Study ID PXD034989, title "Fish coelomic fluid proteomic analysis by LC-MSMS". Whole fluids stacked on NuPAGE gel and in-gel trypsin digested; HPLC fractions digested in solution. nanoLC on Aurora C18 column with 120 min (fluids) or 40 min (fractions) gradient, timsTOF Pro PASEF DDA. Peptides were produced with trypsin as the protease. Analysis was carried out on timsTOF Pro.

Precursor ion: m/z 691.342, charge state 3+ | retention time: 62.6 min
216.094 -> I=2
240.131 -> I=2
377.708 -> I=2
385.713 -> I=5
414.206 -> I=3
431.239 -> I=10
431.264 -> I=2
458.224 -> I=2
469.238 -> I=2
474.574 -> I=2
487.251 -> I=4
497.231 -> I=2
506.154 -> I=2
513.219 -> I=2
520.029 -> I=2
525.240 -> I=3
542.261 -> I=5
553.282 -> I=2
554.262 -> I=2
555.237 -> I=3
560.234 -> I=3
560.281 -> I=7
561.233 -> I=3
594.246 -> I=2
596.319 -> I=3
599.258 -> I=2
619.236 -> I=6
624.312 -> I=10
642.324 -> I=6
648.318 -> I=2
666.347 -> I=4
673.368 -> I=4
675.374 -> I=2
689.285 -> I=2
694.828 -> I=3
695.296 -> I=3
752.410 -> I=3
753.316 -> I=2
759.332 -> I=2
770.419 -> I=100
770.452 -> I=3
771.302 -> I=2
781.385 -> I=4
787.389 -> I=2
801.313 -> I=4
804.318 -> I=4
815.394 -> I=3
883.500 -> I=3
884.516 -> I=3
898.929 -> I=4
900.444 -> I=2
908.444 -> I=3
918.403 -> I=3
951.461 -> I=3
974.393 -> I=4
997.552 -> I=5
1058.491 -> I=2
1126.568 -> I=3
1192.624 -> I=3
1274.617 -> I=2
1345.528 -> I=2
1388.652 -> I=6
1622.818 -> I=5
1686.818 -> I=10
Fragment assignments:
240.131	b3-H2O
385.713	y6 2+
414.206	y3-NH3
431.239	y3
487.251	internal PLEF
506.154	internal DM(ox)EN
554.262	b7-NH3
560.281	y4
624.312	internal PLEFH
666.347	b8-H2O
673.368	y5
694.828	y11 2+
752.410	y6-H2O
770.419	y6
781.385	b9-H2O
815.394	y14 2+
883.500	y7
898.929	y16-H2O 2+
951.461	y17 2+
997.552	y8
1388.652	y11
1622.818	y15-CH4SO
1686.818	y15
Leading candidate: GLSQGGALDM(ox)ENIPLEFHK
Confidence: almost certain
PTMs: oxidation on M10
Elemental formula: C90H142N24O30S
Calculated monoisotopic mass: 2071.0044 Da
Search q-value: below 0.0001
Precursor neutral mass: 2071.004 Da
Residues whose order the peaks leave open: G1-L2, S3-Q4, G6-L8, D9-E11, F17-K19